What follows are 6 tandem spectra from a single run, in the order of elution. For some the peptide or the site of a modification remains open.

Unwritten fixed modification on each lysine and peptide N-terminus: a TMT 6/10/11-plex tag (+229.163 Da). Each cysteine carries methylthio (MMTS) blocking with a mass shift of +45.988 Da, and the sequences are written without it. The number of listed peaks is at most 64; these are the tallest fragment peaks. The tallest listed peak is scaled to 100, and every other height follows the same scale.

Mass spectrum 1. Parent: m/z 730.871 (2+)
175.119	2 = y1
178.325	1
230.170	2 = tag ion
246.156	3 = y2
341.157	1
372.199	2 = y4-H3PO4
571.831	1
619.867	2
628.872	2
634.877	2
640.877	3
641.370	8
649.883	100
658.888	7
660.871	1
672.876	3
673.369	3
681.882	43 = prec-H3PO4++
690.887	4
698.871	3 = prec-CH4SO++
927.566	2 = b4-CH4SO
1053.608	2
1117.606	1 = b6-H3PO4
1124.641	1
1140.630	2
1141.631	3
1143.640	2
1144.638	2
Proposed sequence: M(ox)KQEGS(ph)AR
Confidence: 0.90
Alternative assignments: none
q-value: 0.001

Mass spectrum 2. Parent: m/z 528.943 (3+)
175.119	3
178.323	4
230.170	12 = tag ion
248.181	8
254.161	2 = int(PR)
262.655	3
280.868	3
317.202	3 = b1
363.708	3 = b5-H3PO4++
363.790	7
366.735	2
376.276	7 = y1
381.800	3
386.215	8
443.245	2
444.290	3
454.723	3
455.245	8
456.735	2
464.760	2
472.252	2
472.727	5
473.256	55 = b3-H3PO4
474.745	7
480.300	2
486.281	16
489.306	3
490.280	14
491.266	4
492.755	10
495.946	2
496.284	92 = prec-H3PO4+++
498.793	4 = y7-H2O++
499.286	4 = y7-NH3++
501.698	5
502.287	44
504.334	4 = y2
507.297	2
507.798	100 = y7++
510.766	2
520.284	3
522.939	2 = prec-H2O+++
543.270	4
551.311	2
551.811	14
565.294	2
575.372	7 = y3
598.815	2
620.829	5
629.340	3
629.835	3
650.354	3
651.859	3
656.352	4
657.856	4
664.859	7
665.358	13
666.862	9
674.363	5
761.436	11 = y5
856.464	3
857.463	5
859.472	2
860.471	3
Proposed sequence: SSS(ph)PRGEAQK
Confidence: 0.90
Alternative assignments: SS(ph)SPRGEAQK (0.10)
The site of the modification is ambiguous.

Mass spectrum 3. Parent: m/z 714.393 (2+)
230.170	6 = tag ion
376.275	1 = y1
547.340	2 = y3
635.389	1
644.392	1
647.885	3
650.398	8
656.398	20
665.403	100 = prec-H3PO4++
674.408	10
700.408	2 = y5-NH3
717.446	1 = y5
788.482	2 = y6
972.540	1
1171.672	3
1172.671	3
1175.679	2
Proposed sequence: S(ph)SRAAVGNK
Confidence: 0.65
Alternative assignments: SS(ph)RAAVGNK (0.35)
The site of the modification is ambiguous.

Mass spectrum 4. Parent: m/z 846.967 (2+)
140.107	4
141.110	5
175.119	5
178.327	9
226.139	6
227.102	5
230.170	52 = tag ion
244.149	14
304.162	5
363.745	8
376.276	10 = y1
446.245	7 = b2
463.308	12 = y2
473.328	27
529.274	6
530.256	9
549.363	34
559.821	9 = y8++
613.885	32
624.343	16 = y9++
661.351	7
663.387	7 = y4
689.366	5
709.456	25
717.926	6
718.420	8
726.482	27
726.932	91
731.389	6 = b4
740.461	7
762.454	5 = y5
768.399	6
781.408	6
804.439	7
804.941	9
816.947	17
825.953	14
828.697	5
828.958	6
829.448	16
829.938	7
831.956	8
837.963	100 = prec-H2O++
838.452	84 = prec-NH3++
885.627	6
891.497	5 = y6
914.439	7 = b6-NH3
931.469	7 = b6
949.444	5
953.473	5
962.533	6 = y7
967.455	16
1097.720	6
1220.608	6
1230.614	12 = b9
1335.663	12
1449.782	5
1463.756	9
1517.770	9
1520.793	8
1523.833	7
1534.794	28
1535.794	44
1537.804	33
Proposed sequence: SEERAEVAESK
Confidence: 0.99
Alternative assignments: none
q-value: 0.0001

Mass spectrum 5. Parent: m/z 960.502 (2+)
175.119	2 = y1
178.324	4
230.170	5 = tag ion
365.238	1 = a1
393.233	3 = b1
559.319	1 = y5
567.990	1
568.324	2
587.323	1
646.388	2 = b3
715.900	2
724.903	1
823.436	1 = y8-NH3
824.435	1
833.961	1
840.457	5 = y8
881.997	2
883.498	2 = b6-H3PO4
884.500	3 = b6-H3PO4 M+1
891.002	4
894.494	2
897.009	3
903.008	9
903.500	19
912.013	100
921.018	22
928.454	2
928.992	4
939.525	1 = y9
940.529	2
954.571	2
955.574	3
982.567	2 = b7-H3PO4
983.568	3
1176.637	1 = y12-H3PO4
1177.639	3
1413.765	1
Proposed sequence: YPRPAS(ph)VPPSPSLSR
Confidence: 0.90
Alternative assignments: none
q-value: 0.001

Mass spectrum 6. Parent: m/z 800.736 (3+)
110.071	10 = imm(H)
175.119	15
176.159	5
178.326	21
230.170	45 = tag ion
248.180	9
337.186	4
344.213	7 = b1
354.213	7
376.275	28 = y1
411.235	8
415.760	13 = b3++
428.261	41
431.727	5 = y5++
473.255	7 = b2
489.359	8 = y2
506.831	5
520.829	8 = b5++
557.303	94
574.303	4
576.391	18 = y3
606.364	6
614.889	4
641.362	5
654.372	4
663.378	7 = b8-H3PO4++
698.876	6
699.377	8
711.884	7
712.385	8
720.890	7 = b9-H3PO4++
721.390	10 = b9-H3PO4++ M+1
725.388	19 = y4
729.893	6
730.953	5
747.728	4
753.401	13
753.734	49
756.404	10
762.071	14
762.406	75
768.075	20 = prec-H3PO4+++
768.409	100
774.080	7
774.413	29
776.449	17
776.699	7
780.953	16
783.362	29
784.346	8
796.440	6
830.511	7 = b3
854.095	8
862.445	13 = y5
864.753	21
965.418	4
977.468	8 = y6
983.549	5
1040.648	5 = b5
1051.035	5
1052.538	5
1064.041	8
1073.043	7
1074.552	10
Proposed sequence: NEKPLTS(ph)DDHCSLK
Confidence: 0.65
Alternative assignments: NEKPLT(ph)SDDHCSLK (0.35)
The site of the modification is ambiguous.

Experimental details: The biological source of the sample is Mus musculus. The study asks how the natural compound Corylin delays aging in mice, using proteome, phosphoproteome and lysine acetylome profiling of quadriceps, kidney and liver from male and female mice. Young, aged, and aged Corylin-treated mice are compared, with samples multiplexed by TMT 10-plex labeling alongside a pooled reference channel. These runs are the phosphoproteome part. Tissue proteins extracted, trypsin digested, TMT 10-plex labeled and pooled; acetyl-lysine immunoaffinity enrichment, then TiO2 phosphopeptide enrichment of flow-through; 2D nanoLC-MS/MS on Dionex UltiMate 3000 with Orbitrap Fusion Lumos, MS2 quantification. Experimental condition: strain: C57BL/6J; material: quadriceps muscle; extract: TiO2 phosphopeptide enrichment (acetyl-lysine flow-through); sex: male; mixed groups: young, aged, aged + Corylin, pooled reference. Enzymatic digestion was performed using trypsin. Spectra were acquired on Orbitrap Fusion Lumos.